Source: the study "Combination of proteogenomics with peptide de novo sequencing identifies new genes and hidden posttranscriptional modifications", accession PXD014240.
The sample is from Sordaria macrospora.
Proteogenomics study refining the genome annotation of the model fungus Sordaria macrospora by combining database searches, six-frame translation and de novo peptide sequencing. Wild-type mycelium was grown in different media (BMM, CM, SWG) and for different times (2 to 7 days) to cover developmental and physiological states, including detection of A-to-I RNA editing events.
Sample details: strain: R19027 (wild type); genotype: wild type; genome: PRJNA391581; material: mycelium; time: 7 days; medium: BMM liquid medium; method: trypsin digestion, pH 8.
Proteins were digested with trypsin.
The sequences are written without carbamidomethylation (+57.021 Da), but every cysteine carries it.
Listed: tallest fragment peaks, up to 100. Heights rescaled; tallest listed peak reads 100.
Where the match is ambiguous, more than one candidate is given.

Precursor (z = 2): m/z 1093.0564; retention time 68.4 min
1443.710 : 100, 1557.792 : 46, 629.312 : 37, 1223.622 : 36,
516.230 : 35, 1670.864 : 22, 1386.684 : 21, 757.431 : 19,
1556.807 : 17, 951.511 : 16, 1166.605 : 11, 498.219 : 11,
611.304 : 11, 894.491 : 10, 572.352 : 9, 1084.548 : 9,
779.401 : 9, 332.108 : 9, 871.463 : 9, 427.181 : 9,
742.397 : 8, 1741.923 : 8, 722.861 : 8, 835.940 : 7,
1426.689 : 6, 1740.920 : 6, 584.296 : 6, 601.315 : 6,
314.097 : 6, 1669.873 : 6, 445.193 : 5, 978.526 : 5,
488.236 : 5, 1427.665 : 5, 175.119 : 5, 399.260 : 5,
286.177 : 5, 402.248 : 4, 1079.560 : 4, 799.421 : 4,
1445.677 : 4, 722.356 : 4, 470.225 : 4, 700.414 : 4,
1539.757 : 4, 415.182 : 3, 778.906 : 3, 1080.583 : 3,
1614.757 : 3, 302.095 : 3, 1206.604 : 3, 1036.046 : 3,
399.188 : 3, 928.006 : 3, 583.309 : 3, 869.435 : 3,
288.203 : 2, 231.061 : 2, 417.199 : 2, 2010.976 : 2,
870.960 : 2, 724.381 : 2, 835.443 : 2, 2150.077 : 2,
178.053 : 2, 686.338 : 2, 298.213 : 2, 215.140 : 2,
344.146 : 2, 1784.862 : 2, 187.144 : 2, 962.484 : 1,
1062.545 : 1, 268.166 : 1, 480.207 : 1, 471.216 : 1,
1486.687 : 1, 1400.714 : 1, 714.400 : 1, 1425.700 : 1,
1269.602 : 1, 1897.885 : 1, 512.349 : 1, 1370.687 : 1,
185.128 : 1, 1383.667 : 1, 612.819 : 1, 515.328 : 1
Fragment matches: 175.119 y1, 185.128 int LA, 187.144 int TL-CO, 215.140 int TL, 231.061 b2, 268.166 int TLA-H2O, 286.177 int TLA, 288.203 y2, 298.213 int LAL, 314.097 b3-H2O, 332.108 b3, 399.260 int TLAL, 402.248 y3, 417.199 a4, 427.181 b4-H2O, 445.193 b4, 488.236 a5, 498.219 b5-H2O, 515.328 y4, 516.230 b5, 572.352 y5, 601.315 a6, 611.304 b6-H2O, 629.312 b6, 700.414 y6, 714.400 a7, 722.356 y14²⁺, 724.381 b7-H2O, 742.397 b7, 757.431 y7, 778.906 y15²⁺, 799.421 b8, 835.443 y16²⁺, 870.960 y17²⁺, 894.491 y8, 951.511 y9, 962.484 b9, 1062.545 y10-NH3, 1079.560 y10, 1084.548 prec-NH3²⁺, 1166.605 y11, 1206.604 y12-NH3, 1223.622 y12, 1386.684 y13, 1425.700 y14-H2O, 1426.689 y14-NH3, 1443.710 y14, 1539.757 y15-NH3, 1556.807 y15, 1669.873 y16, 1740.920 y17, 1741.923 y17 isotope, 1897.885 b19, 2010.976 b20
Peptide candidates:
- N[Deamidated]DTLALIGYGSQGHGQGLNLR (confidence 98%)
PTMs: deamidation on N1
Backbone bonds with an ion: 19 of 20
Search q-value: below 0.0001
Organism: Sordaria macrospora
Order taken from the database: N1-D2